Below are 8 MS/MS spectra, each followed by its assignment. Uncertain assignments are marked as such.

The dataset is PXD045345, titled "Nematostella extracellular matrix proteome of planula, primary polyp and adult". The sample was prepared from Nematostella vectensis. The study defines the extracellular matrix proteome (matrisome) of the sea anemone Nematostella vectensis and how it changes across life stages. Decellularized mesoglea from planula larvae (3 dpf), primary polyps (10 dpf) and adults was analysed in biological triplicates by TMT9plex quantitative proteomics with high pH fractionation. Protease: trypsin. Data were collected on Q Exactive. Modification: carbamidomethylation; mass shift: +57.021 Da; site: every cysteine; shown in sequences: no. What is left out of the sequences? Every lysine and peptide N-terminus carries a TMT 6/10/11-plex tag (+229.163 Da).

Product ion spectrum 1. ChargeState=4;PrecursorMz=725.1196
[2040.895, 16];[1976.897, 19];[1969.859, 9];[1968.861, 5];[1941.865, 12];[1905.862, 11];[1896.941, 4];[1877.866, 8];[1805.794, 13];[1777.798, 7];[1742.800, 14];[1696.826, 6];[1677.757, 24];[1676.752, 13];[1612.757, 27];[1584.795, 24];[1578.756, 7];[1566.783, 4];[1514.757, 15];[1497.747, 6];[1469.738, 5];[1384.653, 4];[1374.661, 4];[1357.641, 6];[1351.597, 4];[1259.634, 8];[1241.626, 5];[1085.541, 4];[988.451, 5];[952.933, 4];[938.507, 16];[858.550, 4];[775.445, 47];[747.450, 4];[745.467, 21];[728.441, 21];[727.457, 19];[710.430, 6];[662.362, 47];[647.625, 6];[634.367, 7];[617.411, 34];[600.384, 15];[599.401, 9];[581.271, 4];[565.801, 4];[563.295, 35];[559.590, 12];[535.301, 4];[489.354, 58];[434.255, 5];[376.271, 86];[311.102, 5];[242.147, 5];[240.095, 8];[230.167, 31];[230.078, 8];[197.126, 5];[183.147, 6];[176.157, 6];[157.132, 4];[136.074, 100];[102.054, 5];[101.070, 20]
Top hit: GFEVLYM[Oxidation]VEPIDEYAIQQLK plus a calcium ion in place of two protons (+37.947 Da), site not determined
Match probability: 90%
Fragment annotation: y(1) 376.271, y(2) 489.354, y(3) 617.411, y(4) 745.467, y(5) 858.550, y(8) 1259.634, y(9) 1374.661, y(11) 1584.795, b(2) 434.255, b(3) 563.295, b(4) 662.362, b(5) 775.445, b(6) 938.507, b(7) 1085.541, b(13) 1805.794, b(14) 1968.861, y(3)-H2O 599.401, y(3)-NH3 600.384, y(4)-H2O 727.457, y(4)-NH3 728.441, y(8)-H2O 1241.626, y(9)-NH3 1357.641, y(10)-H2O 1469.738, y(11)-H2O 1566.783, a(3) 535.301, a(4) 634.367, a(5) 747.450, a(13) 1777.798, internal IQ 242.147, internal YM[Oxidation] 311.102, Imm-Q 101.070, Imm-E 102.054, Imm-Y 136.074, whole tag 230.167, b(14) iso1 1969.859

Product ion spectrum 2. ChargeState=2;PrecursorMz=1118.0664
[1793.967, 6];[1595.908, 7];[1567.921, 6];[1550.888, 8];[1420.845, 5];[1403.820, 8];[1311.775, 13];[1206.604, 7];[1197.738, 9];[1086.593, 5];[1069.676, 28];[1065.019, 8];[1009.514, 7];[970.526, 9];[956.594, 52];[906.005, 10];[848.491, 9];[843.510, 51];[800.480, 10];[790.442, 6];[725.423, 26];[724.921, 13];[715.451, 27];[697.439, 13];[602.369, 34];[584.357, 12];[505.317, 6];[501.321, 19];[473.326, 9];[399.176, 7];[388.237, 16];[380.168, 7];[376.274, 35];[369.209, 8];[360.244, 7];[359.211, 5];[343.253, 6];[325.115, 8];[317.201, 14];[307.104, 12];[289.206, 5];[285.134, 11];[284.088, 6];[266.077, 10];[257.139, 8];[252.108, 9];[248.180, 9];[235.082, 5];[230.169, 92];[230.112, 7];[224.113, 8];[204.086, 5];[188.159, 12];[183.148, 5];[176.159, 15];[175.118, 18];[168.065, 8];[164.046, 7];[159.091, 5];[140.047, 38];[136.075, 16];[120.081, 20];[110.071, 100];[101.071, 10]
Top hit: SALTIQLIQNHFVDEYD
Match probability: 90%
Mass error: -10.7 ppm | Species: Nematostella vectensis
Fragment annotation: b(1) 317.201, b(2) 388.237, b(3) 501.321, b(4) 602.369, b(5) 715.451, b(6) 843.510, b(7) 956.594, b(8) 1069.676, b(9) 1197.738, b(10) 1311.775, b(11)²⁺ 724.921, b(12) 1595.908, b(4)-H2O 584.357, b(5)-H2O 697.439, a(1) 289.206, a(2) 360.244, a(3) 473.326, internal NH-CO 224.113, internal NH 252.108, internal HF-CO 257.139, internal HF 285.134, internal QNH 380.168, internal NHF 399.176, Imm-Q 101.071, Imm-H 110.071, Imm-F 120.081, Imm-Y 136.075, whole tag 230.169

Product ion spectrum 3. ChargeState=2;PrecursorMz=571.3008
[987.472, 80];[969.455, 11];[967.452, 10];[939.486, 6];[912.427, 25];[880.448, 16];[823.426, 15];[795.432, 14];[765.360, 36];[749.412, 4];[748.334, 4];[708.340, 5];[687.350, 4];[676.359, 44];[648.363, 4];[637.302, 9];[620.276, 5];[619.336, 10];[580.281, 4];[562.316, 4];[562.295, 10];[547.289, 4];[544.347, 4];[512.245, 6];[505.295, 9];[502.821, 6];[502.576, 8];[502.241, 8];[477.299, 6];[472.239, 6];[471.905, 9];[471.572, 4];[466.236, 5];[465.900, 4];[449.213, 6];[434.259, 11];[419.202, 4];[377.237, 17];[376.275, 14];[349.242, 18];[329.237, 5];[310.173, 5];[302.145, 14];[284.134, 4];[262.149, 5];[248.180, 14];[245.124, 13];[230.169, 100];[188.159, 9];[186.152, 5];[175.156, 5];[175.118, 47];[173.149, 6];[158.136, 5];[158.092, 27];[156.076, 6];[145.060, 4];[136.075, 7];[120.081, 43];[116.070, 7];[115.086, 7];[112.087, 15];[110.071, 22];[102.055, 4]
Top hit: FGAGGGFGSR
Match probability: 99%
Mass error: -0.7 ppm | Species: Homo sapiens
Fragment annotation: y(1) 175.118, y(2) 262.149, y(4) 466.236, y(6) 580.281, y(7) 637.302, y(8) 708.340, y(9) 765.360, b(1) 377.237, b(2) 434.259, b(3) 505.295, b(4) 562.316, b(5) 619.336, b(6) 676.359, b(7) 823.426, b(8) 880.448, y(1)-NH3 158.092, y(2)-NH3 245.124, y(3)-NH3 302.145, y(4)-NH3 449.213, y(7)-NH3 620.276, y(9)-NH3 748.334, a(1) 349.242, a(3) 477.299, a(6) 648.363, a(7) 795.432, precursor-H2O²⁺ 562.295, internal GS 145.060, Imm-R-NH3 112.087, Imm-F 120.081, whole tag 230.169

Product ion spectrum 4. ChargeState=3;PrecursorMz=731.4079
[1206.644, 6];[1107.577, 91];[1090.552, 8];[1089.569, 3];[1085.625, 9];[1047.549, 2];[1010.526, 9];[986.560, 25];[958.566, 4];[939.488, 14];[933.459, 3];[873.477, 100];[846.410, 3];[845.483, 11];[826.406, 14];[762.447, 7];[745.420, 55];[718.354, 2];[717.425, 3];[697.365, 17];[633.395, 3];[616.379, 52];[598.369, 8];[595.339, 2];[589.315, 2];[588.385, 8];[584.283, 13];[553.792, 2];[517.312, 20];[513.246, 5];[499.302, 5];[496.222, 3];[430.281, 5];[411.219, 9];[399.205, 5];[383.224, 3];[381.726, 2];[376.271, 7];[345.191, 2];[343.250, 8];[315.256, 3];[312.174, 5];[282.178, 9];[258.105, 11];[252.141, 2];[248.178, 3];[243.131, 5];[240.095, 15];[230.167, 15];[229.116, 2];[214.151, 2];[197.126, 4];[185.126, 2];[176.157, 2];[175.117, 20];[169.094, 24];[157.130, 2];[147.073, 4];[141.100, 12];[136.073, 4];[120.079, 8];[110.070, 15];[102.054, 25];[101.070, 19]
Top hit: ISSVQ[Deamidated]QIVPALELANSHR
Match probability: 98%
Mass error: -6.6 ppm | Species: Nematostella vectensis
Fragment annotation: y(1) 175.117, y(2) 312.174, y(3) 399.205, y(4) 513.246, y(5) 584.283, y(6) 697.365, y(7) 826.406, y(8) 939.488, y(9) 1010.526, y(10) 1107.577, y(11) 1206.644, b(1) 343.250, b(2) 430.281, b(3) 517.312, b(4) 616.379, b(5) 745.420, b(6) 873.477, b(7) 986.560, b(8) 1085.625, y(4)-NH3 496.222, y(10)-H2O 1089.569, y(10)-NH3 1090.552, b(3)-H2O 499.302, b(4)-H2O 598.369, a(1) 315.256, a(4) 588.385, a(5) 717.425, a(6) 845.483, a(7) 958.566, internal PA-CO 141.100, internal AL-CO 157.130, internal PA 169.094, internal AL 185.126, internal VP 197.126, internal VQ[Deamidated] 229.116, internal LE 243.131, internal Q[Deamidated]Q 258.105, internal PAL 282.178, internal PALE 411.219, internal PALELA 595.339, Imm-Q 101.070, Imm-E 102.054, Imm-H 110.070, whole tag 230.167

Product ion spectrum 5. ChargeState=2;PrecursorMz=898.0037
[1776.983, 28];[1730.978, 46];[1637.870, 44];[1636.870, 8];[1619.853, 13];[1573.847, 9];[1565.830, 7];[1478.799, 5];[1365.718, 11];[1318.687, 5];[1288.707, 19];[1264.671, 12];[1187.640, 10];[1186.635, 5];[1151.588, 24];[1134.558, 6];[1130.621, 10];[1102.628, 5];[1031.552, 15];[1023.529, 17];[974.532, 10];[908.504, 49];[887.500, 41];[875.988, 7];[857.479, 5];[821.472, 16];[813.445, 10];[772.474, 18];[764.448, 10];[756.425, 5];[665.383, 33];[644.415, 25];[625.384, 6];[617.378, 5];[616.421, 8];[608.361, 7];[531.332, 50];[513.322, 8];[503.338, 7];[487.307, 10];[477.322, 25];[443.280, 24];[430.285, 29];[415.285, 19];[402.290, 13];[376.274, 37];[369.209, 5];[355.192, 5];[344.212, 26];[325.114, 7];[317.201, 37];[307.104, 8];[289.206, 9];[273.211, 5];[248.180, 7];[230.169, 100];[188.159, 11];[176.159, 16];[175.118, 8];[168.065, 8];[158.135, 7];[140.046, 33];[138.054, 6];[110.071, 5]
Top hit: SLTIQDSGVGMTK
Match probability: 99%
Mass error: -1.9 ppm
Fragment annotation: y(1) 376.274, y(2) 477.322, y(3) 608.361, y(4) 665.383, y(5) 764.448, y(6) 821.472, y(7) 908.504, y(8) 1023.529, y(9) 1151.588, y(10) 1264.671, y(11) 1365.718, y(12) 1478.799, b(1) 317.201, b(2) 430.285, b(3) 531.332, b(4) 644.415, b(5) 772.474, b(6) 887.500, b(7) 974.532, b(8) 1031.552, b(9) 1130.621, b(10) 1187.640, b(11) 1318.687, y(9)-NH3 1134.558, b(3)-H2O 513.322, a(1) 289.206, a(2) 402.290, a(3) 503.338, a(4) 616.421, a(9) 1102.628, whole tag 230.169

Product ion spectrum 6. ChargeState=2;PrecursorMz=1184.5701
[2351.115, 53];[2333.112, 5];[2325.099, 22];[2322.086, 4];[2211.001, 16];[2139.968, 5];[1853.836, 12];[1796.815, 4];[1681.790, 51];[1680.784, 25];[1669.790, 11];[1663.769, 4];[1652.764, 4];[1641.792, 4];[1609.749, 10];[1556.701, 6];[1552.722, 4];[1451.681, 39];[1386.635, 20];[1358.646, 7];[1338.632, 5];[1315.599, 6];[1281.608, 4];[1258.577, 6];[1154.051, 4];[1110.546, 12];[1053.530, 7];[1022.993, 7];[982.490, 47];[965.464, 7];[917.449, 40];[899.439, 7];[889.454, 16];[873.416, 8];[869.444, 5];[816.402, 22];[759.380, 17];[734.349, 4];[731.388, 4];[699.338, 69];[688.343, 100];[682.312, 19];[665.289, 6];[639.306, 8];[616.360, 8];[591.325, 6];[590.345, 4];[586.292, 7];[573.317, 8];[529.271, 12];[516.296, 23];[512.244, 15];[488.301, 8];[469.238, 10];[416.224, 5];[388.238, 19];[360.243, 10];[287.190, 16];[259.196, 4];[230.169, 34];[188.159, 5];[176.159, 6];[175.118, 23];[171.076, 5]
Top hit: GTQGDAGTP[Oxidation]GGNGAP[Oxidation]GLP[Oxidation]GP[Oxidation]P[Oxidation]GAR
Match probability: 75%
Fragment annotation: y(1) 175.118, y(4) 416.224, y(5) 529.271, y(6) 586.292, y(7) 699.338, y(9) 869.444, y(10) 982.490, y(11) 1053.530, y(12) 1110.546, y(14) 1281.608, y(15) 1338.632, y(16) 1451.681, y(17) 1552.722, y(18) 1609.749, y(19) 1680.784, b(1) 287.190, b(2) 388.238, b(3) 516.296, b(4) 573.317, b(5) 688.343, b(6) 759.380, b(7) 816.402, b(8) 917.449, b(12) 1258.577, b(13) 1315.599, b(14) 1386.635, b(16) 1556.701, b(17) 1669.790, y(5)-NH3 512.244, y(7)-NH3 682.312, y(10)-NH3 965.464, y(19)-NH3 1663.769, b(8)-H2O 899.439, b(17)-NH3 1652.764, a(1) 259.196, a(2) 360.243, a(3) 488.301, a(6) 731.388, a(8) 889.454, a(14) 1358.646, a(17) 1641.792, internal P[Oxidation]G 171.076, whole tag 230.169

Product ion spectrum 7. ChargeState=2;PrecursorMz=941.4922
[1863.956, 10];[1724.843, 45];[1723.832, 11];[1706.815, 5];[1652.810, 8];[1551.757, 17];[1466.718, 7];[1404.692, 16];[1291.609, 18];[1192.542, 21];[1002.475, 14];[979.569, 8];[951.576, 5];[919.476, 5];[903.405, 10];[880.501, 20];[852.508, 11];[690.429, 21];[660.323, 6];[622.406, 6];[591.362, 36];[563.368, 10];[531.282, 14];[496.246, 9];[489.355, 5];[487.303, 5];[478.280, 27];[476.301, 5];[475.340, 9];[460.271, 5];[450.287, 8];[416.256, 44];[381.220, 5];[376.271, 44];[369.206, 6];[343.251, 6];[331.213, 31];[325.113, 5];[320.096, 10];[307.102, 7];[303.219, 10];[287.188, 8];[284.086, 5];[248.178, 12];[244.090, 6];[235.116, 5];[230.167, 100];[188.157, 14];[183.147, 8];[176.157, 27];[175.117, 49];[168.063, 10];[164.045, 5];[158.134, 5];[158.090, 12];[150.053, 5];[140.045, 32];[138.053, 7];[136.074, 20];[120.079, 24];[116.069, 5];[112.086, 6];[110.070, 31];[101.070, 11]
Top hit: TFLVW[Trp->Kynurenin]VNEEDQLR
Match probability: 90%
Mass error: -7.3 ppm
Fragment annotation: y(1) 175.117, y(3) 416.256, y(4) 531.282, y(5) 660.323, y(7) 903.405, y(8) 1002.475, y(9) 1192.542, y(10) 1291.609, y(11) 1404.692, y(12) 1551.757, b(1) 331.213, b(2) 478.280, b(3) 591.362, b(4) 690.429, b(5) 880.501, b(6) 979.569, b(10) 1466.718, y(1)-NH3 158.090, b(2)-H2O 460.271, a(1) 303.219, a(2) 450.287, a(3) 563.368, a(5) 852.508, a(6) 951.576, internal NE 244.090, Imm-Q 101.070, Imm-R-NH3 112.086, Imm-F 120.079, whole tag 230.167

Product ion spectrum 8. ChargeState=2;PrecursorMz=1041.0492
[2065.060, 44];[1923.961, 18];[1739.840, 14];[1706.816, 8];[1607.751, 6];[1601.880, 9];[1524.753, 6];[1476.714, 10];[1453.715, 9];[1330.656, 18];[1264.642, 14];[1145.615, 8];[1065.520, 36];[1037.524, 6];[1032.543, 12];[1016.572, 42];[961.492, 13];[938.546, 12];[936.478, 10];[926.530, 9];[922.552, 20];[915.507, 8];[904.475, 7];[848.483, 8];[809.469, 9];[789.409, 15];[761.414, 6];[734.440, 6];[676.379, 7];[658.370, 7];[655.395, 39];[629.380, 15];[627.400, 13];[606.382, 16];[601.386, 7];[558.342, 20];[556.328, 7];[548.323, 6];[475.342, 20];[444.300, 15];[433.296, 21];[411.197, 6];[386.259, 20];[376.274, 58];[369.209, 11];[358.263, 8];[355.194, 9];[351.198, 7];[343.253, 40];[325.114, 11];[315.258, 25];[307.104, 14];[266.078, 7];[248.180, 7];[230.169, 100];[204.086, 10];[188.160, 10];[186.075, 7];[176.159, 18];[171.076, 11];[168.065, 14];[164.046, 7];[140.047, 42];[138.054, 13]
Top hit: ITNACFEPANQMVK
Match probability: 99%
Mass error: -0.6 ppm
Fragment annotation: y(1) 376.274, y(2) 475.342, y(3) 606.382, y(4) 734.440, y(5) 848.483, y(7) 1016.572, y(8) 1145.615, b(1) 343.253, b(2) 444.300, b(3) 558.342, b(4) 629.380, b(5) 789.409, b(6) 936.478, b(7) 1065.520, y(1)-H2O 358.263, a(1) 315.258, a(4) 601.386, a(5) 761.414, a(7) 1037.524, internal PANQ 411.197, whole tag 230.169